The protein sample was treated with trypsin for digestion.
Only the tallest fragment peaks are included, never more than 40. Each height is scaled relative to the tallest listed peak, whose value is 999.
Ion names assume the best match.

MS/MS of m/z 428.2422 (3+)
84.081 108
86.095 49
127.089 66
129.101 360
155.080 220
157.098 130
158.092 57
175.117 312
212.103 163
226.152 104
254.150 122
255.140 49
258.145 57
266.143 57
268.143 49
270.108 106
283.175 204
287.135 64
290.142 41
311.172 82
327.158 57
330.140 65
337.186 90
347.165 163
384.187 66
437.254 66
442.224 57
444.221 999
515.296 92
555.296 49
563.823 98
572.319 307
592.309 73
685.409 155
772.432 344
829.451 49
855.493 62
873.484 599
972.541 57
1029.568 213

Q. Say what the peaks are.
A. 84.08 imm. K-NH3; 86.10 imm. L/I; 127.09 int(GP-CO); 129.10 a2; 155.08 int(GP); 157.10 b2; 158.09 y1-NH3; 175.12 y1; 212.10 int(GPG); 226.15 a3; 254.15 b3; 258.15 int(GVT); 270.11 int(PGD); 283.18 a4; 290.14 y2; 311.17 b4; 330.14 y3-NH3; 347.17 y3; 437.25 y8^2; 442.22 int(PGVTS); 444.22 y4; 515.30 y10^2; 555.30 y5-NH3; 563.82 y11^2; 572.32 y5; 592.31 y12^2; 685.41 y6; 772.43 y7; 855.49 y8-H2O; 873.48 y8; 972.54 y9; 1029.57 y10

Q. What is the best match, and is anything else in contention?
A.
#1 VGPGVTSLKPGDR, probability 0.99

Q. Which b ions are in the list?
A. b2, b3 and b4.